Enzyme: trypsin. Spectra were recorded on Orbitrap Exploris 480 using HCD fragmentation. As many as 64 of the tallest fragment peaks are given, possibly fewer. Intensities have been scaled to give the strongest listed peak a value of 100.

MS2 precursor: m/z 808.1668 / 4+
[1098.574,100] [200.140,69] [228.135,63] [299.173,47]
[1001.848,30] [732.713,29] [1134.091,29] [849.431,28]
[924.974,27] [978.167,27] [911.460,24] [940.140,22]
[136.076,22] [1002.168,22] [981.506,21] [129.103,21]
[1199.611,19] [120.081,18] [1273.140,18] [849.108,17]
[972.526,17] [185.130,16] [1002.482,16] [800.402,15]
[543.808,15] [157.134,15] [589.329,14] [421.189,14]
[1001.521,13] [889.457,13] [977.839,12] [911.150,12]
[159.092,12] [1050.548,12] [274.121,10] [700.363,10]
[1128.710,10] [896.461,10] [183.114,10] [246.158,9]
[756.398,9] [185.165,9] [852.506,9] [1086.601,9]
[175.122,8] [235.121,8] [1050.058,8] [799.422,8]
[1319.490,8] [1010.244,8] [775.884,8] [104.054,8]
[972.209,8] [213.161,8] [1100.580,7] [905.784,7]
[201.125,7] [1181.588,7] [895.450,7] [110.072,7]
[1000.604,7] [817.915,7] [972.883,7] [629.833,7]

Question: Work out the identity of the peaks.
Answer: 175.122 (y1 +R) | 1086.601 (y9) | 543.808 (y9(2+)) | 629.833 (y11(2+) +GD) | 775.884 (y13(2+) +YE) | 889.457 (y15(2+) +QV) | 924.974 (y16(2+) +A) | 981.506 (y17(2+) +L) | 1050.058 (y18(2+) +H) | 700.363 (y18(3+)) | 1098.574 (y19(2+) +P) | 732.713 (y19(3+)) | 1134.091 (y20(2+) +A) | 756.398 (y20(3+)) | 1199.611 (y21(2+) +M) | 1273.140 (y22(2+) +F) | 849.108 (y22(3+)) | 940.140 (y24(3+) +SW) | 977.839 (y25(3+) +L) | 1001.521 (y26(3+) +A) | 228.135 (b2 +NL) | 299.173 (b3 +A) | 972.526 (y17-H2O(2+)) | 200.140 (a2) | 157.134 (internal LA-CO) | 183.114 (internal LS-H2O) | 185.130 (internal LA) | 201.125 (internal LS) | 235.121 (internal PH) | 274.121 (internal SW) | 421.189 (internal SWF) | 104.054 (M immonium) | 110.072 (H immonium) | 120.081 (F immonium) | 136.076 (Y immonium) | 159.092 (W immonium) | 978.167 (y25(3+) M+1) | 1001.848 (y26(3+) M+1)

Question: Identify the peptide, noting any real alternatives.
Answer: NLALSWFMAPHLAQVYEGDAQRVNETLR - 99%

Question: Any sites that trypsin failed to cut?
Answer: Missed after R22; count 1.